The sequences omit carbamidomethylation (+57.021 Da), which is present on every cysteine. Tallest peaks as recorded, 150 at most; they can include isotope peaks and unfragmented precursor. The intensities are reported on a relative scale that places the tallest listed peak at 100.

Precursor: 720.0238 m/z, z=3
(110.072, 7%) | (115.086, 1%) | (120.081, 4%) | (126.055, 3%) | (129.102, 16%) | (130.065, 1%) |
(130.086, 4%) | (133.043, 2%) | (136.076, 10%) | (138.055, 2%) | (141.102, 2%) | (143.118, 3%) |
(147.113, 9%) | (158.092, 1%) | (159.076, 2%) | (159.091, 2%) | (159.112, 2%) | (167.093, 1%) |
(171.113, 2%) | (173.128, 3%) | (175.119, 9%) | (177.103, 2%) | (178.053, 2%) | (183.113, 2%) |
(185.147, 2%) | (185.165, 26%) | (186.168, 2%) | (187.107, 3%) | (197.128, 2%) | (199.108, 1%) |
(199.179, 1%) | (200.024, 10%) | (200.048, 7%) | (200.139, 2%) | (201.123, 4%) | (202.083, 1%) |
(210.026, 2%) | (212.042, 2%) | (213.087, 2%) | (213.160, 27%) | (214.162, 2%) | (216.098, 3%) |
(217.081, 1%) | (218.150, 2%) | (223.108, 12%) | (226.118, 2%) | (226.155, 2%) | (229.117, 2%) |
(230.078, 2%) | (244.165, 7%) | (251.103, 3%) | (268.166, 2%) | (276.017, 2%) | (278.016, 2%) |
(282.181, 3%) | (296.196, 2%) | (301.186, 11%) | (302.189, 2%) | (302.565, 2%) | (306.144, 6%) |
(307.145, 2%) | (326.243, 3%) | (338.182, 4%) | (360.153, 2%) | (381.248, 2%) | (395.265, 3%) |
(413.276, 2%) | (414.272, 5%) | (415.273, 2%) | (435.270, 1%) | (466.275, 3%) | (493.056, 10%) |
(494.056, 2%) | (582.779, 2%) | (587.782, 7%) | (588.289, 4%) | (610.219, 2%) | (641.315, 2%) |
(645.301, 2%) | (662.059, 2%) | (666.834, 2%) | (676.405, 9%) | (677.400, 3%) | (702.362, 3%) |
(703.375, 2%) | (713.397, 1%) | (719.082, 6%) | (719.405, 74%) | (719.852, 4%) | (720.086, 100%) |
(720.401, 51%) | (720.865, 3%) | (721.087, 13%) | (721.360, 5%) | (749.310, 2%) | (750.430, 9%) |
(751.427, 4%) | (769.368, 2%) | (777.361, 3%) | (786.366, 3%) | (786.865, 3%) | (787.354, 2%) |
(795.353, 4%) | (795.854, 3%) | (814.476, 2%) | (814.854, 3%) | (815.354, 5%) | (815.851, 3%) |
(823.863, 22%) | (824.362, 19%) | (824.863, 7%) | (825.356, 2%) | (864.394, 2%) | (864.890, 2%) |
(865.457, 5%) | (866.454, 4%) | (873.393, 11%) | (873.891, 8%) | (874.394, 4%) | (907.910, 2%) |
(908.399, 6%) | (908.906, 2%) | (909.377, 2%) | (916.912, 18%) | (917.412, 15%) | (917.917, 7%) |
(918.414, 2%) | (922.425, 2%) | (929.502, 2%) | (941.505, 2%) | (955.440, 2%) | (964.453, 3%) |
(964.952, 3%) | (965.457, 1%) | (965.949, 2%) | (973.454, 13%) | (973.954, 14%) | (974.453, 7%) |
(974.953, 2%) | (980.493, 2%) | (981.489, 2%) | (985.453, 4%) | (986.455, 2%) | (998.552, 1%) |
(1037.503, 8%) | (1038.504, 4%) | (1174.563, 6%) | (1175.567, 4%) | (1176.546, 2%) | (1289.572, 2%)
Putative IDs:
  VLLSVGGNEDHGDDGNIKYR: 0.99
Mods: none
Chemical formula: C91H144N28O33
Intensity explained: 41%
Bond coverage: 14 of 19
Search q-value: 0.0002
Residues the ladder does not order: V1-L2, G7-E9, G15-I17
Marked peaks:
* 110.072 = immonium H
* 136.076 = immonium Y
* 158.092 = y1-NH3
* 159.112 = SV-CO internal
* 173.128 = LS-CO internal
* 175.119 = y1
* 183.113 = LS-H2O internal
* 185.165 = a2
* 186.168 = a2 13C
* 187.107 = SV internal
* 201.123 = LS internal
* 213.160 = b2
* 214.162 = b2 13C
* 326.243 = b3
* 338.182 = y2
* 395.265 = b4-H2O
* 413.276 = b4
* 466.275 = y3
* 587.782 = y10^2
* 588.289 = y10^2 13C
* 645.301 = y11^2
* 750.430 = y6
* 795.353 = y14^2
* 795.854 = y14^2 13C
* 814.854 = y15-H2O^2
* 815.354 = y15-NH3^2
* 815.851 = y15-NH3^2 13C
* 823.863 = y15^2
* 824.362 = y15^2 13C
* 824.863 = y15^2 13C2
* 864.394 = y16-H2O^2
* 864.890 = y16-H2O^2 13C
* 865.457 = y7
* 866.454 = y7 13C
* 873.393 = y16^2
* 873.891 = y16^2 13C
* 874.394 = y16^2 13C2
* 907.910 = y17-H2O^2
* 908.399 = y17-NH3^2
* 908.906 = y17-NH3^2 13C
* 916.912 = y17^2
* 917.412 = y17^2 13C
* 917.917 = y17^2 13C2
* 918.414 = y17^2 13C3
* 964.453 = y18-H2O^2
* 964.952 = y18-H2O^2 13C
* 965.457 = y18-H2O^2 13C2
* 973.454 = y18^2
* 973.954 = y18^2 13C
* 974.453 = y18^2 13C2
* 974.953 = y18^2 13C3
* 980.493 = y8
* 981.489 = y8 13C
* 1037.503 = y9
* 1038.504 = y9 13C
* 1174.563 = y10
* 1175.567 = y10 13C
* 1289.572 = y11

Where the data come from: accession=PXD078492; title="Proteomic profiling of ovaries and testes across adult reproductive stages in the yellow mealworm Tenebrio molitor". organism=Tenebrio molitor. Gonad proteins digested to peptides; EASY-nLC 1200 with C18 trap and 15 cm analytical column, 120-min gradient, Q Exactive HF, data-dependent acquisition. Sample details: material: ovary; time: 1 days post-eclosion. Proteins were cut into peptides with trypsin. Instrument: Q Exactive HF; fragmentation: HCD.